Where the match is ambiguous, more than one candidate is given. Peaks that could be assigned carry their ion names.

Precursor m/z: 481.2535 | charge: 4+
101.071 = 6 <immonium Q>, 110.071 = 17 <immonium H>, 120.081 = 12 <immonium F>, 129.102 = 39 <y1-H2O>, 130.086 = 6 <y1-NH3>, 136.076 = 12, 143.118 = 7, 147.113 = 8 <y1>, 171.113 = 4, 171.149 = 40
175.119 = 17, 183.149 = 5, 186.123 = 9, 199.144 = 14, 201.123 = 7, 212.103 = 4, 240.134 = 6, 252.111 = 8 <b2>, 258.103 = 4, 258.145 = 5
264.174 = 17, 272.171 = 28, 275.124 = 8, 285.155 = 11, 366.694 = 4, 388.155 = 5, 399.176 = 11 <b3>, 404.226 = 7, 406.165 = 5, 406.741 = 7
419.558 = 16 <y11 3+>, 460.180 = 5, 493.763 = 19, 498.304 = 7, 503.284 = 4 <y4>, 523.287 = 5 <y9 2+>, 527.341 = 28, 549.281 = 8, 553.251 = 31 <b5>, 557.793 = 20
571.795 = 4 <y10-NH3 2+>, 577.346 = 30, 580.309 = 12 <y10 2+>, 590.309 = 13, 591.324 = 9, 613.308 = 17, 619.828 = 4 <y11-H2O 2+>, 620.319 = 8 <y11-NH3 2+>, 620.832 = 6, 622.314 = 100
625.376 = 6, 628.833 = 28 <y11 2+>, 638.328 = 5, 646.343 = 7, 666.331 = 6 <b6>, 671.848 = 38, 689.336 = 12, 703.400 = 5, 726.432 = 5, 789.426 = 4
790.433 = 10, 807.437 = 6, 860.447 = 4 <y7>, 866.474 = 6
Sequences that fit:
1) HNFPGLPNGKDNKDQLK (firm)
Modified residues: none | Elemental formula: C84H132N26O26 | Theoretical neutral mass: 1920.9806 Da | Mass error: +2.2 ppm | Matched intensity: 28% | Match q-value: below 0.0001 | Protein match: Sulfatase (Amuc_0121, B2ULS2) | Position in protein: 196-212 | Neutral mass: 1920.985 Da | Stretches of unproven order: H1-N2, P4-G5, G9-K10, D11-K13, D14-L16

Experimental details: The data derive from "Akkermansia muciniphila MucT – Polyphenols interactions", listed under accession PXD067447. The sample originates from Akkermansia muciniphila ATCC BAA-835. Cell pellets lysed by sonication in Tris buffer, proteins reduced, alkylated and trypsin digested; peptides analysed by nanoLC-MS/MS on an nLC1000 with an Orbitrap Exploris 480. Sample conditions: strain: MucT (ATCC BAA-835); material: cells; medium: basal medium; treatment: vehicle control; time: 12 h. Digestion protease: trypsin. The fragmentation method was HCD, and the measurements were made on Orbitrap Exploris 480.